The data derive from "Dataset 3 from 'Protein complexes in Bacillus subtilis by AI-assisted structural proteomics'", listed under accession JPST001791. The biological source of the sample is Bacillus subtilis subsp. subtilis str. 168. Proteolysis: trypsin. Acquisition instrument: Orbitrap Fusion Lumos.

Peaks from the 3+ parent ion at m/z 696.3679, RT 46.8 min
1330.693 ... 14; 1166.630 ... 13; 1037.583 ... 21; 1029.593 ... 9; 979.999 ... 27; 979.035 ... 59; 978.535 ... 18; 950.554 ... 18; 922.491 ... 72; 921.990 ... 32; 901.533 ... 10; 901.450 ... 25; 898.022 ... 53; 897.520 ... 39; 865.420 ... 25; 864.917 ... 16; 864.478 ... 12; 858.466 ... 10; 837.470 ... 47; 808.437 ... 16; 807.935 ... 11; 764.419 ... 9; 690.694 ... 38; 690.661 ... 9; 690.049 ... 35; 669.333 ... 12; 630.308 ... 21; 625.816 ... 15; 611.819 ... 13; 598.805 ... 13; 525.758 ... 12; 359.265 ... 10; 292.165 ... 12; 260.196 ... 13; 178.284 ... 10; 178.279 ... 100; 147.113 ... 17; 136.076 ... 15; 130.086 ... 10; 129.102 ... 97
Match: KDESAVKYESLSYLDVLK
Confidence: confident, 99%
Mods: none; Precursor mass error: -0.7 ppm; Share of listed intensity explained: 50%; Backbone bonds with an ion: 11 of 17; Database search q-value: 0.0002; Precursor neutral mass: 2086.082 Da; Residues whose order the peaks leave open: E3-V6, K7-Y8, Y13-D15
Ion assignments: 129.102 (y1-H2O), 130.086 (y1-NH3), 136.076 (Y immonium), 147.113 (y1), 260.196 (y2), 359.265 (y3), 525.758 (b9++), 625.816 (b11++), 630.308 (b6), 669.333 (b12++), 690.694 (parent-NH3+++), 837.470 (y7), 864.917 (b15++), 865.420 (b15++ isotope), 922.491 (y16++), 950.554 (y8), 979.999 (y17++), 1037.583 (y9), 1166.630 (y10)